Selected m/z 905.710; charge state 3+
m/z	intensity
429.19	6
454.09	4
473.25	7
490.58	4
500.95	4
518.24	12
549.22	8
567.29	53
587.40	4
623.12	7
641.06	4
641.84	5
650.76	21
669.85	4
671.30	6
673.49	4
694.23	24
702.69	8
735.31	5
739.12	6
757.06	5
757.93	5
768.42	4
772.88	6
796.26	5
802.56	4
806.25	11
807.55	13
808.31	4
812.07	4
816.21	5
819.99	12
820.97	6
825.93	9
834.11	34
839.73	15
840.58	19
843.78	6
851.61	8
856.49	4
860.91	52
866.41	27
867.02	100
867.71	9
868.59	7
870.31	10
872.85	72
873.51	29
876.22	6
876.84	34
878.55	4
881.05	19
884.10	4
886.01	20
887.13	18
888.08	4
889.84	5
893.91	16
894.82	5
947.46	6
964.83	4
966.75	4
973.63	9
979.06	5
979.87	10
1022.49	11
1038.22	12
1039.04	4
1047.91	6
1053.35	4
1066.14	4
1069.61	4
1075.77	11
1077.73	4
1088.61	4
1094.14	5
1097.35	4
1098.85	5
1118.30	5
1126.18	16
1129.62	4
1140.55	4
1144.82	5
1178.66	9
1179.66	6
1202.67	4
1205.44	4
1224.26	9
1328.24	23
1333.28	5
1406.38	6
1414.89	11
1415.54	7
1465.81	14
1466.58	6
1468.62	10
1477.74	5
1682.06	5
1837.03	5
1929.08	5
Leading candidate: (pyro)-QAEDTISNASSQLSS(ph)PPTS(ph)PQSSPR, probability 70% or (pyro)-QAEDTISNASSQLSS(ph)PPT(ph)SPQSSPR, probability 10%
Same sequence; the site is what is uncertain.
Ion assignments under the best match:
671.30: y6
567.29: y10++
650.76: y11++
694.23: y12++
1038.22: y19++
1415.54: b14
840.58: b16++
429.19: y4-NH3
518.24: y10-H3PO4++
1022.49: b20-H3PO4++
872.85: prec-H3PO4+++

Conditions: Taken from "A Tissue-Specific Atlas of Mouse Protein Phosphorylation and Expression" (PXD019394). The material is from Mus musculus. The protease used was trypsin. Which instrument and fragmentation? LTQ Orbitrap and CID. Fragment m/z values are accurate only to about 0.5.